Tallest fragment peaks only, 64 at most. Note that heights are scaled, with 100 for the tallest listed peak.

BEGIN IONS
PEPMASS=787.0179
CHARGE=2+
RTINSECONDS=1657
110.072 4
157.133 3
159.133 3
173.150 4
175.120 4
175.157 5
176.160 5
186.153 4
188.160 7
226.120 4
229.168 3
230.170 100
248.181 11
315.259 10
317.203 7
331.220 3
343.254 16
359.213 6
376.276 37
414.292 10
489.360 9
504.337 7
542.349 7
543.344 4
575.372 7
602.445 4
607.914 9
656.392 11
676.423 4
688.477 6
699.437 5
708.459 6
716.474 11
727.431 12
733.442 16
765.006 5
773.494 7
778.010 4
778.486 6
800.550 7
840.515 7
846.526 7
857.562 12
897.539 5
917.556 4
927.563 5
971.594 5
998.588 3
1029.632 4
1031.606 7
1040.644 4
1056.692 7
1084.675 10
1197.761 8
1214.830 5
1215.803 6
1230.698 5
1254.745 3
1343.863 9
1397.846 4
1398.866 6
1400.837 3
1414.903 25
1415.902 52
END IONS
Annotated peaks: 376.28 = y1 +K[+229.1629], 489.36 = y2 +L, 602.45 = y3 +L, 800.55 = y5 +PT, 857.56 = y6 +G, 1214.83 = y7 +K[+229.1629], 607.91 = y7^2+, 359.21 = b1 +[+229.1629]-E, 716.47 = b2 +K[+229.1629], 773.49 = b3 +G, 971.59 = b5 +PT, 1084.68 = b6 +L, 1197.76 = b7 +L, 331.22 = a1, 688.48 = a2, 778.01 = parent-H2O^2+, 230.17 = intact tag
Peptide: [+229.1629]-EK[+229.1629]GPTLLK[+229.1629]
Match confidence: 0.99
Modifications: a TMT 6/10/11-plex tag on the N-terminus, a TMT 6/10/11-plex tag on K2 and a TMT 6/10/11-plex tag on K8
Molecular formula: C64[13C]12H132N13[15N]3O18
Calculated mass: 1572.0219 Da
Mass error: -0.4 ppm
Share of listed intensity explained: 40%
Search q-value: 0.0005
Protein: Ribosome-binding protein 1 (RRBP1, Q9P2E9)
Position in protein: 1091-1098
Species: Homo sapiens

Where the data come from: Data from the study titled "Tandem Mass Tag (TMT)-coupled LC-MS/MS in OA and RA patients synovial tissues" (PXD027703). Material from Homo sapiens was analysed. Conditions of this sample: run type: fraction series; material: synovial tissue; mixed groups: rheumatoid arthritis pools and osteoarthritis pools; extract: high pH reversed-phase peptide fraction. The proteins underwent trypsin digestion. Fragmentation: HCD; instrument: Q Exactive.